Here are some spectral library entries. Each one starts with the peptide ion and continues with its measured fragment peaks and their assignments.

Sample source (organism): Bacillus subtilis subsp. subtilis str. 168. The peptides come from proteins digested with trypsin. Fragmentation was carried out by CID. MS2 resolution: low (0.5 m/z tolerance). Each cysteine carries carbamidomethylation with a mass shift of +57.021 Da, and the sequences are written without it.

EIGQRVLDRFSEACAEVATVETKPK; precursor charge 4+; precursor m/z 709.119
473.38|7 y4
481.32|18
487.03|6 y9^2+
542.38|5
560.26|8
562.34|5
578.28|6
584.36|4
602.40|22 y5
603.41|7 y5 iso1
642.02|8 y17^3+
651.69|7
677.15|6
700.70|6
701.58|8 y6
742.71|7
751.80|7
786.09|10
802.55|20 y7
803.63|8 y7 iso1
822.71|10 b14-18^2+
831.73|14 b14^2+
832.54|5
867.27|23 b15^2+
868.22|10
873.57|23 y8
874.73|6 y8 iso1
922.39|6
923.28|6
931.76|100 b16^2+
932.63|32
972.60|10 y9
981.33|30 b17^2+
982.08|12
1016.95|19 b18^2+
1017.92|8
1058.36|19 b19-18^2+
1059.18|10
1067.53|9
1181.46|4
Match confidence: near certain